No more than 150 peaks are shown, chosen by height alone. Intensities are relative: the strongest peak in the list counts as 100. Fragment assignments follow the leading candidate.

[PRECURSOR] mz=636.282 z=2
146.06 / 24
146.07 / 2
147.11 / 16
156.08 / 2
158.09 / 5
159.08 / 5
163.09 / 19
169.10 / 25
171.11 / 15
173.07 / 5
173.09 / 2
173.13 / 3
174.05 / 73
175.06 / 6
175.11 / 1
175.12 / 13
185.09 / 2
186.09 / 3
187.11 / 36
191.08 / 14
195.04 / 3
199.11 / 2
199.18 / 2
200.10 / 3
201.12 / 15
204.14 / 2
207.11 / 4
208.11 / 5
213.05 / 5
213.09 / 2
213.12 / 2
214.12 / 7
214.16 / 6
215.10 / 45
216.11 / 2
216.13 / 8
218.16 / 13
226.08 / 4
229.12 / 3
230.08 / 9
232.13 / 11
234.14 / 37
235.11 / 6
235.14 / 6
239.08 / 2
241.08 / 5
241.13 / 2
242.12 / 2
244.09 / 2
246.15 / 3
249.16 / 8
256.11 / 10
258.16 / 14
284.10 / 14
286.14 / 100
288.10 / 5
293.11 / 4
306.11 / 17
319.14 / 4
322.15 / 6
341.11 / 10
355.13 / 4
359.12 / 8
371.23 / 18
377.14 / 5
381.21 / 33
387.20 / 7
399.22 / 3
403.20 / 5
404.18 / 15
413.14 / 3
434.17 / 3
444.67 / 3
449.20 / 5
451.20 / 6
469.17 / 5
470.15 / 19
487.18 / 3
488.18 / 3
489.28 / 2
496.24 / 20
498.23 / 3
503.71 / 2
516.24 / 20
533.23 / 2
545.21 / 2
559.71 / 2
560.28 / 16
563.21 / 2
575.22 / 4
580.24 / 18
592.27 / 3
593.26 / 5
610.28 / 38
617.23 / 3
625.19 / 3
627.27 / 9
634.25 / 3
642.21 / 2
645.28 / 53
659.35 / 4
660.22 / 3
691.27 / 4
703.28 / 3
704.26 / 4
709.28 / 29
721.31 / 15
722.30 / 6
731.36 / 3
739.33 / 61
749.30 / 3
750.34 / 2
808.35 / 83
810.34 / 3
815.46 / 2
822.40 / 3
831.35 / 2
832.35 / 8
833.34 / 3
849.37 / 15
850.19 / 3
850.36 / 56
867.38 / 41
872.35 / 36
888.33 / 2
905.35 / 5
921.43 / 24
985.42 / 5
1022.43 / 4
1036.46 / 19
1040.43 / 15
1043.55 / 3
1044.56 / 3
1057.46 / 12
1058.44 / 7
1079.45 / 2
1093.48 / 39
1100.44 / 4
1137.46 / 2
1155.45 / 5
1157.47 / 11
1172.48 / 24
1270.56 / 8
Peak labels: {"147.11": "y1", "234.14": "y2", "381.21": "y3", "496.24": "y4", "610.28": "y5", "739.33": "y6", "867.38": "y7", "1057.46": "y8", "1172.48": "y9", "215.10": "b2", "216.13": "y2-H2O", "592.27": "y5-H2O", "593.26": "y5-NH3", "721.31": "y6-H2O", "722.30": "y6-NH3", "849.37": "y7-H2O", "850.36": "y7-NH3", "1040.43": "y8-NH3", "1155.45": "y9-NH3", "187.11": "a2", "627.27": "precursor-H2O++", "341.11": "internal END-H2O", "359.12": "internal END", "377.14": "internal NDF", "434.17": "internal DW[+3.9949]Q", "487.18": "internal QEND", "563.21": "internal DW[+3.9949]QE", "216.11": "b2 isotope"}
Best hit: VDW[+3.9949]QENDFSK - 90%
Elemental formula: C55H78N14O21; Calculated monoisotopic mass: 1270.5466 Da; Matched intensity: 33%; Bonds covered: 9 of 9; Organism: Homo sapiens; Precursor neutral mass: 1270.549 Da

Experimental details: Sample from Homo sapiens. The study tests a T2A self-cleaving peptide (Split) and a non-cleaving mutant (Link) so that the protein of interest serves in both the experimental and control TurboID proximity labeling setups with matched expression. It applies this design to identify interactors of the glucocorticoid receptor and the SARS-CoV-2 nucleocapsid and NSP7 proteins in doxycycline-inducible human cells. Proteins were proteolysed with trypsin. Spectrometer: Q Exactive HF. The software merged each recognised isotope cluster into one peak at charge 1.